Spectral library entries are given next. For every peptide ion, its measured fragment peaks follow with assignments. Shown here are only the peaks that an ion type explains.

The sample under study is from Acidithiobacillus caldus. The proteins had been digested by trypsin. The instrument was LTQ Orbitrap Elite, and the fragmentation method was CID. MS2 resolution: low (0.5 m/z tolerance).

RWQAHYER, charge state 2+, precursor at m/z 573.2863
989.48 = 92 (y7)
971.51 = 151 (b7)
842.51 = 35 (b6)
803.34 = 38 (y6)
679.37 = 93 (b5)
604.30 = 30 (y4)
564.70 = 999 (p-H2O 2+)
542.29 = 73 (b4)
486.34 = 83 (b7 2+ or y7-H2O 2+)
471.22 = 40 (b3)
287.13 = 112 (y2-NH3)
175.22 = 98 (y1)
Match confidence: almost certain